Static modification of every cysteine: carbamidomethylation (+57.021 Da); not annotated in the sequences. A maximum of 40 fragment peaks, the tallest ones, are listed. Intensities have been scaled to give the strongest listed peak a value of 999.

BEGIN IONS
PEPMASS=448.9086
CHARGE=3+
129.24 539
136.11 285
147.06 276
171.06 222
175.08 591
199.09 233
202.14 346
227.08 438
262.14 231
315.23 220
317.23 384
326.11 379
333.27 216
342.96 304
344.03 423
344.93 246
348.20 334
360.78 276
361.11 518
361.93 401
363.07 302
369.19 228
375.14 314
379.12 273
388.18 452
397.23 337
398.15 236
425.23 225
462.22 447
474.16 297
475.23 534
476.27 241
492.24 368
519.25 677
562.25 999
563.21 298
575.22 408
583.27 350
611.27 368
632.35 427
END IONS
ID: VPEVATSVSSAAAR
Estimated probability: 99%
Molecular formula: C56H97N17O21; Precursor mass error: -0.4 ppm; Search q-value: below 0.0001; Source protein: Zinc metalloprotease (Tery_3268, Q10ZE4); Protein positions: 130-143; Residues whose order the peaks leave open: V1-P2, V4-T6
Peaks accounted for:
m/z 562.25: y6
m/z 175.08: y1
m/z 475.23: y5
m/z 388.18: y4
m/z 575.22: y12++
m/z 317.23: y3
m/z 326.11: b3
m/z 375.14: y8++
m/z 342.96: b7++
m/z 563.21: y6 M+1
m/z 425.23: b4 or y9++

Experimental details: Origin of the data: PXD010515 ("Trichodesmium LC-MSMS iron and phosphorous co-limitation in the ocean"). The sample was prepared from Trichodesmium erythraeum IMS101. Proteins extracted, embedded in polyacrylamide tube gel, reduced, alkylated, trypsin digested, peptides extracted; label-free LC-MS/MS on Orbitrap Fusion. Conditions of this sample: strain: IMS101. Enzyme: trypsin. The instrument used was Orbitrap Fusion. Fragments were measured at unit resolution, so match them within 0.5 m/z.